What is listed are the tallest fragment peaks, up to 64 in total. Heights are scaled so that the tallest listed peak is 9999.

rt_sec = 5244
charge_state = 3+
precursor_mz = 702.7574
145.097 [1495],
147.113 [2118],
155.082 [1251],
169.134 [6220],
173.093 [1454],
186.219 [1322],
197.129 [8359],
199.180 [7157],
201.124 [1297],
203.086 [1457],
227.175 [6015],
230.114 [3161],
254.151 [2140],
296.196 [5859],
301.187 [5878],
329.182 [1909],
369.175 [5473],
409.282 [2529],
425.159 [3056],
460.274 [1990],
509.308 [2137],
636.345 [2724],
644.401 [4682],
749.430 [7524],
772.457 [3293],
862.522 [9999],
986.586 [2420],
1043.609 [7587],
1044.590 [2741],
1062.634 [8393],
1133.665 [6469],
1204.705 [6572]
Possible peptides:
* TAGVLGPVVGVIGTLQALEAIK 90%
Modifications: none
Chemical formula: C96H168N24O28
Calculated monoisotopic mass: 2105.2460 Da
Explained intensity: 34%
Observed mass: 2105.250 Da
Order not fixed by the main ion series: T1-A2, L5-I12, T14-L15, A17-L18, E19-I21
Peak assignments: [(145.097, "a2"), (147.113, "y1"), (155.082, "b2-H2O"), (173.093, "b2"), (230.114, "b3"), (254.151, "internal GPV"), (296.196, "internal PVV"), (301.187, "a4"), (329.182, "b4"), (460.274, "y4"), (644.401, "y6"), (772.457, "y7"), (986.586, "y9"), (1043.609, "y10")]

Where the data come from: Proteins were digested with trypsin. Instrument = Q Exactive HF; fragmentation = HCD.